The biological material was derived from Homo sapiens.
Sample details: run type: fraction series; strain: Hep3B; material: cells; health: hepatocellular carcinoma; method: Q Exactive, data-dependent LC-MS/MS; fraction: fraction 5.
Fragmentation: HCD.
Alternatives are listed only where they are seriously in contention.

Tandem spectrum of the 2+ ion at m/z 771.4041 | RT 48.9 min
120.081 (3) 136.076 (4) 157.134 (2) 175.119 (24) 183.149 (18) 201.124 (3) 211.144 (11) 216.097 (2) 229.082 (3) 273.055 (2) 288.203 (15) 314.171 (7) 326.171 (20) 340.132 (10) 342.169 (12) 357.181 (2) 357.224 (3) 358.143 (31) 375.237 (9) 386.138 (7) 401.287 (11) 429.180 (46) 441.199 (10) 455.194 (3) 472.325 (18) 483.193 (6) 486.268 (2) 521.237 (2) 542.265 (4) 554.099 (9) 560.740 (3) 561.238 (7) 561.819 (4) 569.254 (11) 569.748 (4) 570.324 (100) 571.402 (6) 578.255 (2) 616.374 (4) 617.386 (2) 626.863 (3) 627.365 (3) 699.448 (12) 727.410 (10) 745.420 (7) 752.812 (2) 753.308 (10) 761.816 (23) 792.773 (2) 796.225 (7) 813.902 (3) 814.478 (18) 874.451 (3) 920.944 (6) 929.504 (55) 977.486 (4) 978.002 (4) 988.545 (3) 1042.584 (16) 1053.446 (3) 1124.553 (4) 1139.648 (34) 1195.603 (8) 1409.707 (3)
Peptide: C(+57.02)ELPLDDQVALLR, 0.99
Formula: C66H112N18O22S; Error: +1.1 ppm; Bond coverage: 10 of 12; Order not shown by the fragments: C1-E2, Q8-V9
Labelled peaks:
120.081 (3) [unassigned] 136.076 (4) [unassigned] 157.134 (2) [unassigned] 175.119 (24) [y1] 183.149 (18) [LP-CO internal] 201.124 (3) [unassigned] 211.144 (11) [LP internal] 216.097 (2) [unassigned] 229.082 (3) [unassigned] 273.055 (2) [unassigned] 288.203 (15) [y2] 314.171 (7) [unassigned] 326.171 (20) [PLD internal] 340.132 (10) [unassigned] 342.169 (12) [unassigned] 357.181 (2) [unassigned] 357.224 (3) [unassigned] 358.143 (31) [unassigned] 375.237 (9) [unassigned] 386.138 (7) [unassigned] 401.287 (11) [y3] 429.180 (46) [unassigned] 441.199 (10) [PLDD internal] 455.194 (3) [unassigned] 472.325 (18) [y4] 483.193 (6) [unassigned] 486.268 (2) [unassigned] 521.237 (2) [unassigned] 542.265 (4) [unassigned] 554.099 (9) [unassigned] 560.740 (3) [unassigned] 561.238 (7) [unassigned] 561.819 (4) [y10-NH3²⁺] 569.254 (11) [PLDDQ internal] 569.748 (4) [unassigned] 570.324 (100) [y10²⁺] 571.402 (6) [unassigned] 578.255 (2) [unassigned] 616.374 (4) [unassigned] 617.386 (2) [unassigned] 626.863 (3) [y11²⁺] 627.365 (3) [y11²⁺ iso1] 699.448 (12) [y6] 727.410 (10) [unassigned] 745.420 (7) [unassigned] 752.812 (2) [unassigned] 753.308 (10) [unassigned] 761.816 (23) [unassigned] 792.773 (2) [unassigned] 796.225 (7) [unassigned] 813.902 (3) [unassigned] 814.478 (18) [y7] 874.451 (3) [unassigned] 920.944 (6) [unassigned] 929.504 (55) [y8] 977.486 (4) [unassigned] 978.002 (4) [unassigned] 988.545 (3) [unassigned] 1042.584 (16) [y9] 1053.446 (3) [b9-NH3] 1124.553 (4) [unassigned] 1139.648 (34) [y10] 1195.603 (8) [unassigned] 1409.707 (3) [unassigned]